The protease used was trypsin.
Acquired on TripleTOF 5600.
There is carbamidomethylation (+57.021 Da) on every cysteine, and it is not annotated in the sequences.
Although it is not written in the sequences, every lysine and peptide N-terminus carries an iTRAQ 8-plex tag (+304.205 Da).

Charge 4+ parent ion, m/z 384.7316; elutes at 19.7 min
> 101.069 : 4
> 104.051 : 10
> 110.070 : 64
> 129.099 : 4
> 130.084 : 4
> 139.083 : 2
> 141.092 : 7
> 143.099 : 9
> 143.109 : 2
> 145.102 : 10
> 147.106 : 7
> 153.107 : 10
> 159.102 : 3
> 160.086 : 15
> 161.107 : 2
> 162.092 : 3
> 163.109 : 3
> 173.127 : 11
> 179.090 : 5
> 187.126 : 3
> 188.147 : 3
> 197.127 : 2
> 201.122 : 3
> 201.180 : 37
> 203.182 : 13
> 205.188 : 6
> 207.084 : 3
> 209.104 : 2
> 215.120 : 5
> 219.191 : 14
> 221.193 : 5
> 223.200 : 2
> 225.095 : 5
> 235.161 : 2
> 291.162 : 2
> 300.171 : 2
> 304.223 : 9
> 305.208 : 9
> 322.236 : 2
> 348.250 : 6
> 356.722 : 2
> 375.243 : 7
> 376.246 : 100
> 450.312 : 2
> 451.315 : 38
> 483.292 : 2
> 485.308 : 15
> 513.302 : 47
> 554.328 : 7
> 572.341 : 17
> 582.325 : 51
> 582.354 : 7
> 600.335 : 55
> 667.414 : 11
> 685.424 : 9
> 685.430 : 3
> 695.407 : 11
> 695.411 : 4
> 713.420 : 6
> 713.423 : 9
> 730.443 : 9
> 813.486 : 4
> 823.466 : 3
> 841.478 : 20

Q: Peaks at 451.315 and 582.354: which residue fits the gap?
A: Measured gap 131.039 versus residue mass 131.040: a match to methionine (M).

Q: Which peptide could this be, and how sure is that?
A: AHSIQIMK
Probability correct: 99%

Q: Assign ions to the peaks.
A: immonium Q 101.069 | immonium M 104.051 | immonium H 110.070 | int(SI-CO) 173.127 | int(SI) 201.122 | int(HS-H2O) 207.084 | int(HS) 225.095 | whole tag 305.208 | a1 348.250 | b1 376.246 | y1 451.315 | a2 485.308 | b2 513.302 | a3 572.341 | b3-H2O 582.325 | y2 582.354 | b3 600.335 | a4 685.424 | b4-H2O 695.411 | b4 713.423 | a5 813.486 | b5-H2O 823.466 | b5 841.478